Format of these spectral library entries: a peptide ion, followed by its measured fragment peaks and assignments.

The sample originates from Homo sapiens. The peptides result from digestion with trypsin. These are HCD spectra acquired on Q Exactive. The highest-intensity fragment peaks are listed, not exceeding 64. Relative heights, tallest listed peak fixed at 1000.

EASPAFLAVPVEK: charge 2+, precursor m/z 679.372
101.071 = 165,
110.071 = 224,
120.081 = 466 <immonium F>,
127.087 = 159,
129.102 = 386 <y1-H2O>,
130.065 = 155,
130.086 = 109 <y1-NH3>,
136.075 = 559,
141.102 = 195,
143.081 = 128,
143.118 = 117,
147.113 = 171 <y1>,
155.081 = 138,
159.091 = 472,
169.097 = 348,
171.076 = 153,
173.093 = 174 <a2>,
173.128 = 117,
175.119 = 288,
183.149 = 142,
187.144 = 125,
188.102 = 226,
197.128 = 214,
198.087 = 260,
199.180 = 211,
201.087 = 176 <b2>,
201.123 = 179,
216.097 = 366,
217.135 = 139,
223.107 = 120,
242.149 = 273,
245.130 = 133,
249.160 = 155,
256.129 = 129 <ASP internal>,
258.144 = 183 <y2-H2O>,
263.138 = 211,
276.155 = 212 <y2>,
311.170 = 167,
316.164 = 149 <PAF internal>,
326.170 = 162 <PVE internal>,
329.181 = 147,
347.116 = 121,
367.158 = 117 <b4-H2O>,
375.234 = 162,
472.276 = 1000 <y4>,
500.284 = 136 <PAFLA internal>,
571.344 = 131 <y5>,
585.267 = 212 <b6-H2O>,
642.381 = 247 <y6>,
656.412 = 165,
714.316 = 201,
750.357 = 161,
751.359 = 184,
755.467 = 227 <y7>,
863.440 = 212,
864.448 = 299,
869.530 = 155,
900.387 = 226,
902.540 = 204 <y8>,
903.528 = 125,
1013.476 = 218,
1026.509 = 153,
1027.509 = 543,
1140.592 = 171
Conf.: confident

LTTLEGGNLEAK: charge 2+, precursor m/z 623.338
86.097 = 789 <immonium L/I>,
92.662 = 91,
102.055 = 62 <immonium E>,
110.071 = 65,
120.081 = 70,
125.179 = 77,
129.102 = 179 <y1-H2O>,
130.065 = 108,
130.086 = 140 <y1-NH3>,
132.080 = 58,
136.076 = 120,
141.102 = 506,
142.123 = 220,
147.113 = 170 <y1>,
152.106 = 141,
159.091 = 178,
169.133 = 142,
173.128 = 77,
185.092 = 138 <TT-H2O internal>,
187.086 = 206,
187.144 = 1000 <a2>,
197.128 = 499 <b2-H2O>,
203.102 = 68 <TT internal>,
204.134 = 65,
215.139 = 442 <b2>,
218.149 = 269 <y2>,
229.092 = 108 <GGN internal>,
243.131 = 127,
252.170 = 99,
272.175 = 402,
280.164 = 274,
298.176 = 531 <b3-H2O>,
300.171 = 327,
314.180 = 60,
329.182 = 160 <y3-H2O>,
340.124 = 70,
342.176 = 60 <GGNL internal>,
347.191 = 224 <y3>,
358.135 = 56 <EGGN internal>,
408.186 = 70,
411.257 = 57 <b4-H2O>,
426.196 = 76,
443.220 = 57,
453.208 = 94,
454.195 = 86,
460.275 = 103 <y4>,
471.218 = 77,
548.784 = 74,
556.234 = 56,
563.266 = 88,
565.223 = 56,
631.340 = 112 <y6>,
688.360 = 740 <y7>,
691.321 = 103,
786.400 = 57 <b8>,
792.368 = 84,
799.394 = 188 <y8-H2O>,
800.381 = 83 <y8-NH3>,
817.402 = 783 <y8>,
849.393 = 510,
930.480 = 311 <y9>,
948.461 = 465,
1031.532 = 344 <y10>,
1132.562 = 76
Conf.: confident

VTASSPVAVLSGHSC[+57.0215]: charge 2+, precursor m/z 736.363
110.071 = 280 <immonium H>,
120.080 = 263,
128.106 = 205,
129.101 = 180,
133.060 = 154,
136.075 = 437,
145.096 = 119 <TA-CO internal>,
159.076 = 120 <AS internal>,
169.133 = 311 <PV-CO internal>,
171.112 = 139 <VA internal>,
173.091 = 186 <TA internal>,
173.128 = 545 <a2>,
175.118 = 166,
179.047 = 116 <y1>,
183.112 = 847 <b2-H2O>,
187.107 = 110,
195.087 = 135 <GH internal>,
197.128 = 294 <PV internal>,
199.179 = 377,
201.122 = 700 <b2>,
216.097 = 119,
227.174 = 1000,
234.108 = 280,
237.122 = 125,
242.112 = 164,
249.158 = 185,
254.149 = 610 <b3-H2O>,
265.117 = 320,
266.079 = 157 <y2>,
268.165 = 338 <PVA internal>,
277.153 = 154,
282.118 = 165 <SGH internal>,
329.144 = 169,
339.165 = 129,
340.259 = 237,
341.181 = 140 <b4-H2O>,
355.195 = 114 <SPVA internal>,
360.190 = 125,
367.231 = 160 <PVAV internal>,
378.200 = 199,
379.158 = 201,
397.169 = 163,
403.138 = 301 <y3>,
410.202 = 153,
428.213 = 114 <b5-H2O>,
460.161 = 279 <y4>,
482.233 = 117,
513.754 = 128 <y10++>,
529.178 = 129 <y5-H2O>,
547.190 = 622 <y5>,
642.260 = 159 <y6-H2O>,
660.271 = 605 <y6>,
733.426 = 137,
759.342 = 347 <y7>,
830.376 = 498 <y8>,
848.449 = 169,
929.442 = 151 <y9>,
969.401 = 111,
1008.476 = 160 <y10-H2O>,
1026.500 = 960 <y10>,
1028.489 = 139,
1113.532 = 248 <y11>,
1200.548 = 174 <y12>,
1271.585 = 163 <y13>
Conf.: confident

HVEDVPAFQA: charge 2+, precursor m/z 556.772
83.061 = 19,
84.045 = 123 <immonium E-H2O>,
86.096 = 217,
90.055 = 28 <y1>,
92.661 = 19,
92.667 = 21,
101.071 = 126 <immonium Q>,
103.054 = 29,
110.071 = 145 <immonium H>,
120.081 = 771 <immonium F>,
129.102 = 21,
130.065 = 19,
133.060 = 184,
136.075 = 59,
141.102 = 26,
159.091 = 36,
164.118 = 24,
165.102 = 59,
169.097 = 71,
171.149 = 21,
173.128 = 26,
175.071 = 21,
185.164 = 477,
200.103 = 199 <y2-H2O>,
201.086 = 165 <y2-NH3>,
201.123 = 30,
203.066 = 45,
209.139 = 131 <a2>,
213.159 = 1000,
213.181 = 21,
215.103 = 43,
218.113 = 80 <y2>,
219.113 = 19,
232.129 = 156,
237.134 = 184 <b2>,
276.133 = 110,
281.221 = 31,
302.134 = 34,
312.227 = 31,
316.164 = 28 <PAF internal>,
326.243 = 467,
328.187 = 22,
333.192 = 53,
339.165 = 64 <b6++>,
345.214 = 41,
348.156 = 70 <y3-NH3>,
366.176 = 23 <b3>,
397.317 = 60,
425.311 = 30,
463.192 = 27 <b4-H2O>,
481.203 = 198 <b4>,
534.265 = 25,
552.277 = 133 <a5>,
580.271 = 462 <b5>,
606.290 = 21,
649.288 = 50,
677.317 = 25 <b6>,
712.328 = 60,
720.360 = 38,
748.360 = 280 <b7>,
796.352 = 28,
811.391 = 32,
867.423 = 32,
895.434 = 42 <b8>
Conf.: confident